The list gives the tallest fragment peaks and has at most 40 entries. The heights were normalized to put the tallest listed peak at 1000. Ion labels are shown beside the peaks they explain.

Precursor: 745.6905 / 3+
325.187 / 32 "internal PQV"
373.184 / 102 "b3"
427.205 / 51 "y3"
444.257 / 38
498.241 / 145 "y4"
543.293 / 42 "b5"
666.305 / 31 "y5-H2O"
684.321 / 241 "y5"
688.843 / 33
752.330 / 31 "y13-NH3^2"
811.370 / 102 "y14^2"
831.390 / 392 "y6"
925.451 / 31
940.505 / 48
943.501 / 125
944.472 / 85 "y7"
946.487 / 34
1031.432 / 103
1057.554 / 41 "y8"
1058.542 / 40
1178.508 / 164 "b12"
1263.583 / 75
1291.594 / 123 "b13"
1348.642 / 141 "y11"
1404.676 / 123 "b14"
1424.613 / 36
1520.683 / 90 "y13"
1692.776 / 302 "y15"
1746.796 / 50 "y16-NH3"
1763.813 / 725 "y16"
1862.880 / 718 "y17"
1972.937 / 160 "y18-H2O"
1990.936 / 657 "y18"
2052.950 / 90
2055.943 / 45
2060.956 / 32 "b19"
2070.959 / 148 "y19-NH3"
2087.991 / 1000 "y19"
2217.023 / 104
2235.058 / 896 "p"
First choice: FPQVAATGDGPDIIFWAHDR with a sodium ion in place of a proton (+21.982 Da) (unlocalised) (90%)
Observed mass: 2234.050 Da

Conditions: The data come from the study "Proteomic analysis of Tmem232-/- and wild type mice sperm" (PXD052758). This sample is of Mus musculus origin. Conditions of this sample: material: sperm from caudal epididymis; time: 8 weeks old; multiplexed genotypes: Tmem232 knockout and wild type. Digestion protease: trypsin. MS used: timsTOF Pro. Note that fragments of known charge are reported as if singly charged.